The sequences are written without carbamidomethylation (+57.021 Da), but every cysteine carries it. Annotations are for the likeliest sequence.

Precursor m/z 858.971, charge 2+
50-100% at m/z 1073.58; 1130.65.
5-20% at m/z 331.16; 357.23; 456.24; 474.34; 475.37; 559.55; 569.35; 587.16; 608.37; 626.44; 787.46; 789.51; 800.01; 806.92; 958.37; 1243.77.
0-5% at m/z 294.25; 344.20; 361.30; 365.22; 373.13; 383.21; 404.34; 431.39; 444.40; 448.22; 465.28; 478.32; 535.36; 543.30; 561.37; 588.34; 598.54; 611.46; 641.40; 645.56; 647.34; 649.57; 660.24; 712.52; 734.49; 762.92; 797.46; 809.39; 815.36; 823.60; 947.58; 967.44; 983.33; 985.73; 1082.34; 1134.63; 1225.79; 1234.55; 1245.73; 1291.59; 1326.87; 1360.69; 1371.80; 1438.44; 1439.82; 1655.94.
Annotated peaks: y_3 = 331.16, b_3 = 373.13, y_4 or b_4 = 474.34, b_5-H2O = 569.35, b_5 = 587.16, b_6-H2O = 626.44, y_6 = 660.24, y_10 = 1073.58, y_11 = 1130.65, y_13-H2O = 1326.87, b_14-H2O = 1439.82
Potential peptides:
1. IVCTIGPSTQSVE(me)ALK (35%)
Observed mass: 1715.927 Da

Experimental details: The biological material was derived from Leishmania donovani. Deep proteome profiling of Leishmania donovani HU3 promastigotes used for proteogenomic re-annotation of the genome, including new protein-coding genes, N-terminal extensions and post-translational modifications. A single cultured sample was digested by different procedures (S-Trap or in-gel, trypsin or chymotrypsin) and analysed by LC-MS/MS; there are no experimental groups. Sample details: strain: HU3; material: promastigote cells; time: mid-logarithmic growth phase; medium: RPMI with 10% fetal bovine serum and hemin. The digesting enzyme was trypsin. MS used: LTQ Orbitrap Velos. The fragment scans are low resolution (about ±0.5 m/z).